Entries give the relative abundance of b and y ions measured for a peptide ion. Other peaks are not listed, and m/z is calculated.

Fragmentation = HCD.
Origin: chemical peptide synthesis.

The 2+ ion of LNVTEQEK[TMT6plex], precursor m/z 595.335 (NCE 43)
228.134	100	b2
327.203	6	b3
376.276	48	y1
428.250	1	b4
505.318	31	y2
633.377	24	y3
762.419	15	y4
863.467	18	y5
962.536	3	y6

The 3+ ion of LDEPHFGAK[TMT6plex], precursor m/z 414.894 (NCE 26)
229.118	16	b2
296.640	1	b5++
326.205	1	y4++
358.161	1	b3
376.276	19	y1
394.734	42	y5++
443.261	82	y6++
447.313	9	y2
504.334	54	y3
507.782	12	y7++
565.296	100	y8++
592.273	2	b5
651.403	45	y4
788.462	8	y5
885.514	2	y6

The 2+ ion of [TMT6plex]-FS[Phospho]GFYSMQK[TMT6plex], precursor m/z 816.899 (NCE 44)
376.276	100	y1
377.239	68	b1
504.334	41	y2
544.237	4	b2
635.375	26	y3
722.407	39	y4
885.470	16	y5
1032.539	3	y6
1089.560	7	y7

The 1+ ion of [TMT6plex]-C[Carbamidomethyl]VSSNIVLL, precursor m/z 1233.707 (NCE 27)
390.201	10	b1
489.269	17	b2
576.301	11	b3
663.333	12	b4
777.376	38	b5
890.460	75	b6
989.529	100	b7
1102.613	71	b8

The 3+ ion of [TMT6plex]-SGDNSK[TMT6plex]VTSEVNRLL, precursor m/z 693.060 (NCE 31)
132.102	4	y1
245.186	8	y2
317.202	12	b1
374.224	6	b2
401.287	4	y3
489.251	76	b3
524.295	51	b6++
573.830	57	b7++
603.294	4	b4
614.398	25	y5
624.353	25	b8++
667.869	16	b9++
732.391	74	b10++
737.943	12	y11++
743.441	4	y6
781.925	31	b11++
794.965	100	y12++
830.473	12	y7
838.946	18	b12++
880.989	18	y14++
931.521	24	y8
1030.589	12	y9

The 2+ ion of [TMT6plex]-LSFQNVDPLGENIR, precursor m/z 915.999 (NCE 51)
175.119	100	y1
288.203	21	y2
343.254	93	b1
402.246	20	y3
430.286	91	b2
577.355	39	b3
588.310	8	y5
701.394	4	y6
705.413	33	b4
798.447	50	y7
819.456	25	b5
918.525	2	b6
1033.552	9	b7

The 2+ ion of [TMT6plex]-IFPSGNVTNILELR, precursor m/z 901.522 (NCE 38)
175.119	26	y1
288.203	40	y2
343.254	100	b1
417.246	4	y3
490.323	43	b2
530.330	4	y4
643.414	2	y5
656.865	1	y12++
674.407	3	b4
730.399	1	y13++
731.429	2	b5
757.457	3	y6
845.472	8	b6
858.504	5	y7
944.540	3	b7
957.573	2	y8
1045.588	2	b8
1071.616	1	y9
1128.637	3	y10
1159.631	5	b9
1215.669	5	y11
1272.715	2	b10
1312.722	29	y12
1459.790	13	y13

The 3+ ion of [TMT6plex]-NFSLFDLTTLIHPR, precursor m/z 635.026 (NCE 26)
175.119	3	y1
205.119	7	y3++
261.661	7	y4++
272.172	47	y2
318.203	7	y5++
368.727	20	y6++
409.231	67	y3
419.251	23	y7++
475.793	10	y8++
491.282	3	b2
522.315	70	y4
533.306	7	y9++
578.314	20	b3
606.840	7	y10++
691.398	70	b4
736.446	77	y6
816.453	23	b12++
837.494	73	y7
950.578	10	y8
953.493	100	b6
1065.605	20	y9
1066.577	30	b7
1167.625	10	b8
1212.674	3	y10
1268.672	7	b9
1381.756	3	b10
1494.841	7	b11

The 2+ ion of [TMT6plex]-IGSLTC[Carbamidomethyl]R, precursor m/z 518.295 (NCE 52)
175.119	100	y1
335.150	13	y2
343.254	22	b1
400.276	39	b2
436.197	6	y3
487.308	82	b3
549.281	2	y4
600.392	12	b4
636.313	3	y5
693.335	7	y6
701.440	2	b5

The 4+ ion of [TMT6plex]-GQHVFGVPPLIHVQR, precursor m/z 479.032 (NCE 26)
175.119	1	y1
270.156	13	y4++
276.658	39	b3++
303.178	3	y2
326.192	28	b4++
326.698	10	y5++
399.727	6	b5++
402.246	10	y3
415.250	7	b2
428.237	10	b6++
431.767	6	y7++
477.772	30	b7++
480.293	100	y8++
504.628	3	b12+++
526.298	4	b8++
529.827	3	y9++
539.305	20	y4
552.309	33	b3
558.338	6	y10++
631.366	9	b10++
631.872	22	y11++
651.378	3	b4
652.389	9	y5
687.908	3	b11++
765.473	3	y6
862.526	7	y7
954.536	10	b7
959.578	12	y8

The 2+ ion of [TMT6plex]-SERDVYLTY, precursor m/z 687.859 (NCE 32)
182.081	37	y1
283.129	60	y2
317.202	3	b1
359.190	86	b4++
396.213	3	y3
408.724	23	b5++
446.245	11	b2
490.256	71	b6++
546.798	100	b7++
597.322	89	b8++
602.346	6	b3
717.373	17	b4
816.441	11	b5
929.473	9	y7
979.505	31	b6
1058.515	6	y8
1092.589	31	b7
1193.636	6	b8